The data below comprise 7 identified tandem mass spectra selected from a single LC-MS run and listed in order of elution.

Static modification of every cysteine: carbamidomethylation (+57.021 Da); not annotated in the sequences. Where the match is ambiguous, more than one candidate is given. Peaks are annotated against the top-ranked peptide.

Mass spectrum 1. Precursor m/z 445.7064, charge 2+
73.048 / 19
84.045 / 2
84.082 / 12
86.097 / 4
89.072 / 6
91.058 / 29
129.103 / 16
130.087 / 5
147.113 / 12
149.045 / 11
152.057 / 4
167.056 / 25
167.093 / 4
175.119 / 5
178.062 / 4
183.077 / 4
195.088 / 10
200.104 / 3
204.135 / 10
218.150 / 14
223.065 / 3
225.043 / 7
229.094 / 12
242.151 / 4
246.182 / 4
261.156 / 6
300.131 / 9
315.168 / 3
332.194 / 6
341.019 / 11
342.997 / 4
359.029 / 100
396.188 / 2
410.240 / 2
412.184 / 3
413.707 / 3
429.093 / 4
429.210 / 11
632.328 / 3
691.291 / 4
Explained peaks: 147.11 [y1 +K]; 218.15 [y2 +A]; 195.09 [b2 +GH]; 129.10 [y1-18]; 130.09 [y1-17]; 632.33 [y6-64]; 167.09 [a2]; 413.71 [precursor-64^2]; 84.05 [imm(E-18)]; 84.08 [imm(K-17)]
Sequence: GHM(+15.99)TTEAK
Certainty: probable

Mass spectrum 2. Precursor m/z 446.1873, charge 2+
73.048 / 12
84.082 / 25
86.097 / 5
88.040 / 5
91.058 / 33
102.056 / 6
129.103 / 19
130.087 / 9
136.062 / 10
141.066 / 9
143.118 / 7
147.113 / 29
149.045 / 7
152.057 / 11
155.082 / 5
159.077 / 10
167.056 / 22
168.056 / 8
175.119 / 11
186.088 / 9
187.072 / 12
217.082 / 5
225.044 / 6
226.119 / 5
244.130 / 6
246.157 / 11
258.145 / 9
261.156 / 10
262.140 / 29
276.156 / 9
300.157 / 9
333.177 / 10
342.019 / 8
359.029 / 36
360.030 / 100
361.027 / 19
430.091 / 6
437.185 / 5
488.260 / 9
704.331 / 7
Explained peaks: 147.11 [y1 +K]; 262.14 [y2 +D]; 129.10 [y1-18]; 130.09 [y1-17]; 244.13 [y2-18]; 437.19 [precursor-18^2]; 84.08 [imm(K-17)]; 88.04 [imm(D)]; 102.06 [imm(E)]
Sequence: QAADEDDK
Certainty: probable

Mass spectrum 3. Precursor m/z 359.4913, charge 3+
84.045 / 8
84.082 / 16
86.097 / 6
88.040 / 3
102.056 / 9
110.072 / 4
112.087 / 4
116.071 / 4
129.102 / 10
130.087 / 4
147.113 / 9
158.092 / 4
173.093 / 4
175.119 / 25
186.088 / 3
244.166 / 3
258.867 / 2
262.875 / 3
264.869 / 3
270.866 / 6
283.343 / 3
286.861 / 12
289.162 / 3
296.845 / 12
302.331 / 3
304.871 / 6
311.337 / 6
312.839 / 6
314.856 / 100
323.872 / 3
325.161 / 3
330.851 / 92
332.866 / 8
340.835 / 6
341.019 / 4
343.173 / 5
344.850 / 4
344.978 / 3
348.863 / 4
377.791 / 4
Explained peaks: 175.12 [y1 +R]; 289.16 [y2 +N]; 158.09 [y1-17]; 88.04 [a1]; 84.05 [imm(E-18)]; 102.06 [imm(E)]; 112.09 [imm(R-17)]
Sequence: DREEEENR
Certainty: probable

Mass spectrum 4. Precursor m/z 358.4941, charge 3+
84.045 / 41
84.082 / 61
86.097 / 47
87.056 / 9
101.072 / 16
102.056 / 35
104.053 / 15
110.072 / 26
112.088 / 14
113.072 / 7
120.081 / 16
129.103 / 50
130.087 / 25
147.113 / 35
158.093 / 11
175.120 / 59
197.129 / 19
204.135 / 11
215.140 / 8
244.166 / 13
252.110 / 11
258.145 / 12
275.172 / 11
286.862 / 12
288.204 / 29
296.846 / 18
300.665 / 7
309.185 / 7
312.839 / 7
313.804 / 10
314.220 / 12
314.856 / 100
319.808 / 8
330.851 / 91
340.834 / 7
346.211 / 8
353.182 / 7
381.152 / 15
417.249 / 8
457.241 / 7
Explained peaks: 175.12 [y1 +R]; 288.20 [y2 +I]; 417.25 [y3 +E]; 252.11 [b2 +NH]; 381.15 [b3 +E]; 158.09 [y1-17]; 87.06 [a1]; 84.05 [imm(E-18)]; 86.10 [imm(L/I)]; 102.06 [imm(E)]; 104.05 [imm(M)]; 110.07 [imm(H)]; 112.09 [imm(R-17)]
Sequence: NHEM(+15.99)EEIR
Certainty: confident

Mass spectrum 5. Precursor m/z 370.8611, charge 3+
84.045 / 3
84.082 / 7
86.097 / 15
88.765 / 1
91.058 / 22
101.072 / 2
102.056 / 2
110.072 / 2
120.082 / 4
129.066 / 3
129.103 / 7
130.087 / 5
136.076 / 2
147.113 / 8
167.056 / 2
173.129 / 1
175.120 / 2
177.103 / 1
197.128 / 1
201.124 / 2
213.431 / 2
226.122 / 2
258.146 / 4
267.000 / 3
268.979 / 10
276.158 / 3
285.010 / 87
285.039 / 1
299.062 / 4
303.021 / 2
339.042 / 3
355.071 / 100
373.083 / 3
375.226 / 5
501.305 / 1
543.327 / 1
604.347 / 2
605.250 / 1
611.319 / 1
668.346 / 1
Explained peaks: 147.11 [y1 +K]; 276.16 [y2 +E]; 375.23 [y3 +V]; 129.10 [y1-18]; 130.09 [y1-17]; 258.15 [y2-18]; 226.12 [b2-18]; 605.25 [b5-18]; 84.05 [imm(E-18)]; 84.08 [imm(K-17)]; 86.10 [imm(L/I)]; 102.06 [imm(E)]; 136.08 [imm(Y)]
Sequence: DKYESLVEK
Certainty: probable

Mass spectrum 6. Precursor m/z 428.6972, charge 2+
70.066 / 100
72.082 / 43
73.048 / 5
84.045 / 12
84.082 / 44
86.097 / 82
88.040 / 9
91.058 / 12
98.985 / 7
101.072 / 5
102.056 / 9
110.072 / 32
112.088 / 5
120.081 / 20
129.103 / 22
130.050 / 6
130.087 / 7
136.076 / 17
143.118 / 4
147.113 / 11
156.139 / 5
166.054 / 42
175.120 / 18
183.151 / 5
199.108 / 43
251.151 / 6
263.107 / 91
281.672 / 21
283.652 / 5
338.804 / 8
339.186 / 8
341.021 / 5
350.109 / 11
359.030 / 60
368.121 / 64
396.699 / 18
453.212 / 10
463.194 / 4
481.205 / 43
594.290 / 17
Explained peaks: 166.05 [y1 +M(+15.99)]; 263.11 [y2 +P]; 368.12 [b3 +DDH]; 481.21 [b4 +L]; 594.29 [b5 +L]; 102.06 [y1-64]; 199.11 [y2-64]; 350.11 [b3-18]; 463.19 [b4-18]; 88.04 [a1]; 453.21 [a4]; 396.70 [precursor-64^2]; 251.15 [internal HL]; 70.07 [imm(P)]; 86.10 [imm(L/I)]; 110.07 [imm(H)]
Sequence: DDHLLPM(+15.99)
Certainty: probable

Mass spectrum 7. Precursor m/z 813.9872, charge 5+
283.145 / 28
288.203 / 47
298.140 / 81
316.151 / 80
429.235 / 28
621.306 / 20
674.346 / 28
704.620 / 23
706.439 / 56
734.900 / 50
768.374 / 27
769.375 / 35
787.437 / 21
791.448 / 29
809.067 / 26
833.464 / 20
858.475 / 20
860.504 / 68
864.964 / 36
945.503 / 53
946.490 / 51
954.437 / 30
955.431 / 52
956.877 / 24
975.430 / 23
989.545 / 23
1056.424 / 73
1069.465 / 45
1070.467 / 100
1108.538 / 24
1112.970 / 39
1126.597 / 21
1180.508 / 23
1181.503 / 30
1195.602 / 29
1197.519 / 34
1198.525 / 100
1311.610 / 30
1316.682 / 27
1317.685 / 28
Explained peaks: 288.20 [y2 +IR]; 860.50 [y7]; 989.55 [y8 +E]; 1126.60 [y9 +H]; 734.90 [y13^2]; 791.45 [y14^2 +L]; 864.96 [y15^2 +M(+15.99)]; 975.43 [b9]; 1056.42 [b19^2]; 704.62 [b19^3]; 1112.97 [b20^2 +L]
Sequence: AQPNHDPNTHHCLCGADADLIM(+15.99)LGLATHEPNFTIIR
Certainty: probable
Further peaks fit a co-eluting peptide: DSLLQDGEFSMDLR (2+), giving 316.15 [b3]; 429.24 [b4]; 621.31 [y5]; 768.37 [y6]; 954.44 [y8]; 1069.47 [y9]; 1197.52 [y10]

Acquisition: The sample originates from Homo sapiens. Experimental condition: time: 7 h; method: label-free. Protease for the digest: trypsin. Tandem mass spectra were obtained by HCD.